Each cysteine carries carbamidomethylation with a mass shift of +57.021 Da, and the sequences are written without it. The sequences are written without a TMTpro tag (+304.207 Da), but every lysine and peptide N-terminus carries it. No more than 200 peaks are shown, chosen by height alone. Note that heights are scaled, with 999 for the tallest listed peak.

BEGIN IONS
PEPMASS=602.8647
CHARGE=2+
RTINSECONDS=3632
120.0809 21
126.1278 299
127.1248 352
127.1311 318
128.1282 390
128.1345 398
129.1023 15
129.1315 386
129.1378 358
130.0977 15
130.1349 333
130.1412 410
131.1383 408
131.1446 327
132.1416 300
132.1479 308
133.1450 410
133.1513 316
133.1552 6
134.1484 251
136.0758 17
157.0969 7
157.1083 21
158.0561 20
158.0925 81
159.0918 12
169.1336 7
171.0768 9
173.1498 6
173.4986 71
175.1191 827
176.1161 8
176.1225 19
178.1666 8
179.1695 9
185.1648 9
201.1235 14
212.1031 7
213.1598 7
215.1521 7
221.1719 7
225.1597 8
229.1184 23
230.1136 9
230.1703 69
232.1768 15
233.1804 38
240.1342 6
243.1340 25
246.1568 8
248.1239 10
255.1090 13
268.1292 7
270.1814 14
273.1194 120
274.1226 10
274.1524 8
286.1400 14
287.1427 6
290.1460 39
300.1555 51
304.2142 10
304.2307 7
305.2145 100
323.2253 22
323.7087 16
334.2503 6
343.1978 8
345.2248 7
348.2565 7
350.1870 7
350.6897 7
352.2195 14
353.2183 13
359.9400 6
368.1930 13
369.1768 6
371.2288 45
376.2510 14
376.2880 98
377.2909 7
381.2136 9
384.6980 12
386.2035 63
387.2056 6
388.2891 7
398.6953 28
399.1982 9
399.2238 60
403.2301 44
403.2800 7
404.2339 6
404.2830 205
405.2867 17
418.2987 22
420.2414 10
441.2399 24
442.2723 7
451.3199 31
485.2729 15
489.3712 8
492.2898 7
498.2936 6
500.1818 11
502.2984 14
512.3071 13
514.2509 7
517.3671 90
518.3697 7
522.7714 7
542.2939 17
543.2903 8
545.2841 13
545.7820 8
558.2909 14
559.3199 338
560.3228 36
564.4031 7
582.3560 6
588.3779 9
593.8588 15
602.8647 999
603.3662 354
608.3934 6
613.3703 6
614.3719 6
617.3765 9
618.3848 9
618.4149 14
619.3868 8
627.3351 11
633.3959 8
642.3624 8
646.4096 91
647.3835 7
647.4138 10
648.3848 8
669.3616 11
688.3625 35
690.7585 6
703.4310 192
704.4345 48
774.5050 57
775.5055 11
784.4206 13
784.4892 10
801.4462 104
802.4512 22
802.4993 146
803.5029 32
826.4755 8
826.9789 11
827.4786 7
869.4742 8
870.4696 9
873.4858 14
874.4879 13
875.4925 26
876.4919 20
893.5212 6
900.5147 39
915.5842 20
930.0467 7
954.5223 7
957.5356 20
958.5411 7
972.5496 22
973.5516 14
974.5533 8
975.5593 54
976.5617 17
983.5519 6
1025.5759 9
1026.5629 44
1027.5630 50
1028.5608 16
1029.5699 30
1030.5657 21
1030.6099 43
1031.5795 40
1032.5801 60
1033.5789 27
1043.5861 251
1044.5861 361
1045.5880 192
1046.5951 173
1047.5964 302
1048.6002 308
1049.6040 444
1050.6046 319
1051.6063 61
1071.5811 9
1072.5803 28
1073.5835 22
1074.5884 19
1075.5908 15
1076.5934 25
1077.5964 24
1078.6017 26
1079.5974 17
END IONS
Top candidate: VLEGVIDR (confidence 0.99)
Modified residues: only the fixed ones
Molecular formula: C47[13C]7H94N12[15N]2O16
Calculated monoisotopic mass: 1203.7148 Da
Mass error: +0.1 ppm
Explained intensity: 71%
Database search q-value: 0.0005
Protein match: E3 ubiquitin-protein ligase TRIM9 (Trim9, Q91ZY8)
Protein positions: 150-157
Protein's organism: Rattus norvegicus
Annotated peaks: 602.8647 parent++ | 175.1191 y1 | 130.1412 tag reporter | 133.1450 tag reporter | 131.1383 tag reporter | 128.1345 tag reporter | 128.1282 tag reporter | 129.1315 tag reporter | 129.1378 tag reporter | 603.3662 parent++ M+1 | 127.1248 tag reporter | 559.3199 y5 | 130.1349 tag reporter | 131.1446 tag reporter | 127.1311 tag reporter | 133.1513 tag reporter | 132.1479 tag reporter | 132.1416 tag reporter | 126.1278 tag reporter | 134.1484 tag reporter | 404.2830 b1 | 703.4310 b4 | 802.4993 b5 | 273.1194 y2-NH3 | 801.4462 y7 | 305.2145 tag ion | 376.2880 a1 | 646.4096 b3 | 517.3671 b2 | 158.0925 y1-NH3 | 386.2035 y3-NH3 | 399.2238 int LEGV | 774.5050 a5 | 300.1555 int LEG | 704.4345 b4 M+1 | 403.2301 y3 | 1030.6099 b7 | 290.1460 y2 | 560.3228 y5 M+1 | 688.3625 y6 | 803.5029 b5 M+1 | 243.1340 int LE | 229.1184 int ID | 802.4512 y7 M+1 | 157.1083 y1-H2O | 915.5842 b6 | 176.1225 y1 M+1 | 542.2939 y5-NH3 | 405.2867 b1 M+1 | 129.1023 int GV-CO | 485.2729 y4-NH3 | 593.8588 parent-H2O++ | 286.1400 int EGV | 618.4149 a3 | 201.1235 int ID-CO | 270.1814 int GVI | 502.2984 y4 | 784.4206 y7-NH3 | 775.5055 a5 M+1 | 274.1226 y2-NH3 M+1 | 784.4892 b5-H2O | 647.4138 b3 M+1 | 185.1648 int VI-CO | 489.3712 a2 | 268.1292 int EGV-H2O | 518.3697 b2 M+1 | 213.1598 int VI | 377.2909 a1 M+1 | 157.0969 int GV | 287.1427 int EGV M+1 | 133.1552 tag reporter | 387.2056 y3-NH3 M+1 | 404.2339 y3 M+1

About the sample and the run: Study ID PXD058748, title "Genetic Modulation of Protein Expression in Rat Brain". Sample source (organism): Rattus norvegicus. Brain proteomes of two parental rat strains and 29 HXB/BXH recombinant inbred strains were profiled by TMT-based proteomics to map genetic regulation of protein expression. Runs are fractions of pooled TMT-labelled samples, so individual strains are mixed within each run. Sample conditions: material: whole brain. Cleaved with trypsin. Precursors were fragmented using HCD; instrument: Orbitrap Fusion.